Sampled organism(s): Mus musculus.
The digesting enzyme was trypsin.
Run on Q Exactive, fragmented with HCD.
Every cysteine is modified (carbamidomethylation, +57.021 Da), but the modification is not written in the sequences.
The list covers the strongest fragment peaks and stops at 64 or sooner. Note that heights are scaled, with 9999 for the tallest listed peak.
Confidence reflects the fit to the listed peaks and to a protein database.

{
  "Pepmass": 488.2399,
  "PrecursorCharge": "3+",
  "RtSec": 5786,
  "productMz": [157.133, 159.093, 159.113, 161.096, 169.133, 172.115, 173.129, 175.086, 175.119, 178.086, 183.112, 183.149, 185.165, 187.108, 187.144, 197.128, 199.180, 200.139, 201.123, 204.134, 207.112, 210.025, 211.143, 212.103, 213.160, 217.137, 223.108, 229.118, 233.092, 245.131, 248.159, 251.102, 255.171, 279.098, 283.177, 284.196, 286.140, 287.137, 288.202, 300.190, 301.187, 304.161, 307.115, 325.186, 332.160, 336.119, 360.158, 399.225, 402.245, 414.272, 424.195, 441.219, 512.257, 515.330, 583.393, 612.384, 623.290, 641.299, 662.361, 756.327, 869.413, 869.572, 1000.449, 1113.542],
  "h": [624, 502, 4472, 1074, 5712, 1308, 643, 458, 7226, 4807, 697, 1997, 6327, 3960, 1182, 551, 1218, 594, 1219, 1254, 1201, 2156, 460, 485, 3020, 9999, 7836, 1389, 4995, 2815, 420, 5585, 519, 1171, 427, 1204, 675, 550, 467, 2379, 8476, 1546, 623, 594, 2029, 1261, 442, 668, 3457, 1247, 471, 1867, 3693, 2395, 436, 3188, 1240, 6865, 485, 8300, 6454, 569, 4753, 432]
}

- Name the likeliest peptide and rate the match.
  YSVIMLDEAHER
P(correct): 99%

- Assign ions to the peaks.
  - 159.113: int(SV-CO)
- 175.119: y1
- 185.165: int(VI-CO)
- 187.108: int(SV)
- 201.123: int(LD-CO)
- 213.160: int(VI)
- 217.137: int(IM-CO)
- 223.108: a2
- 229.118: int(LD)
- 233.092: b2-H2O
- 245.131: int(IM)
- 251.102: b2
- 287.137: y2-NH3
- 300.190: int(SVI)
- 304.161: y2
- 332.160: b3-H2O
- 360.158: int(MLD)
- 424.195: y3-NH3
- 441.219: y3
- 512.257: y4
- 623.290: y5-H2O
- 641.299: y5
- 756.327: y6
- 869.413: y7
- 1000.449: y8
- 1113.542: y9

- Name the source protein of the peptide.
  Probable ATP-dependent RNA helicase DHX35 (Dhx35, A2ACQ1), residues 170 to 181.

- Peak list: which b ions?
  b2.

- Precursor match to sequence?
  The calculated m/z comes out at 488.2380, for an error of +3.9 ppm.

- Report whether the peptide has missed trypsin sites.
  None present.